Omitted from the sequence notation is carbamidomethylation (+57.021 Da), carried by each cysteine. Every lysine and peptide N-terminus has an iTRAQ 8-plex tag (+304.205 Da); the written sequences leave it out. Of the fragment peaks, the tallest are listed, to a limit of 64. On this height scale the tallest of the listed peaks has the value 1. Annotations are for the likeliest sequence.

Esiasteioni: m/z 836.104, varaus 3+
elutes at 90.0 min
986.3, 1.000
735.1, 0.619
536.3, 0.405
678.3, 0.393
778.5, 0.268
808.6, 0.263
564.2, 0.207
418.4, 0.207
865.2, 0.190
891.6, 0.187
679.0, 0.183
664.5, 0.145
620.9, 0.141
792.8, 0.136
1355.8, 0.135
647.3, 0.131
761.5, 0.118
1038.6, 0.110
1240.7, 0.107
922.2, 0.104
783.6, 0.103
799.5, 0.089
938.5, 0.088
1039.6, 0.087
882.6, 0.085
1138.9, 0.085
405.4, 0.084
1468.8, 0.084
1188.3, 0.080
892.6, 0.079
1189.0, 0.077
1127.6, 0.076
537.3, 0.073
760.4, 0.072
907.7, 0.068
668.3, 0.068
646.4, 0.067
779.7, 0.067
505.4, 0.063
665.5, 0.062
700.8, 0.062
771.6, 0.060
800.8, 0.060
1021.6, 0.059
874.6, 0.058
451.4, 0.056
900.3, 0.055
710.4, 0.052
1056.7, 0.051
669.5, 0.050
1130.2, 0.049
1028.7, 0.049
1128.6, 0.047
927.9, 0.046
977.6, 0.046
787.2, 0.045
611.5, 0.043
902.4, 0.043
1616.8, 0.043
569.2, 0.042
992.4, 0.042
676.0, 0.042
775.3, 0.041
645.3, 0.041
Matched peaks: y5+ 536.3 | y6+ +Q 664.5 | y7+ +N 778.5 | y8+ +L 891.6 | y9+ +F 1038.6 | b1+ +I 418.4 | b2+ +S 505.4 | b7+ 1127.6 | b8+ +L 1240.7 | b8++ 620.9 | b9+ +D 1355.8 | b9++ 678.3 | b10+ +L 1468.8 | b10++ 735.1 | b11++ +F 808.6 | b12++ +L 865.2 | b13++ +N 922.2 | b14++ +Q 986.3 | b17++ +PHA 1138.9 | b18++ +V 1188.3 | y6-H2O+ 646.4 | y7-H2O+ 760.4 | y7-NH3+ 761.5 | y8-NH3+ 874.6 | y9-NH3+ 1021.6 | b11-H2O++ 799.5 | y5+ isotope 537.3 | y6+ isotope 665.5 | y8+ isotope 892.6 | y9+ isotope 1039.6 | b7+ isotope 1128.6
Match: ISSCM(ox)EVLDLFLNQPHAVL (almost certain)
Calculated monoisotopic mass: 2505.2914 Da
Share of listed intensity explained: 70%
Backbone bonds with an ion: 12 of 18
Protein: Fatty acid synthase (Fasn, P12785)
Observed mass: 2505.290 Da
Peptide ends: one end was not made by the enzyme
Order not shown by the fragments: S3-V7, P15-A17

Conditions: The sample was taken from Rattus rattus. Sample details: material: INS-1E insulinoma cells; strain: INS-1E. Enzymatic digestion was performed using trypsin. Instrument and fragmentation method: LTQ Orbitrap Velos, CID. MS2 resolution: low (0.5 m/z tolerance).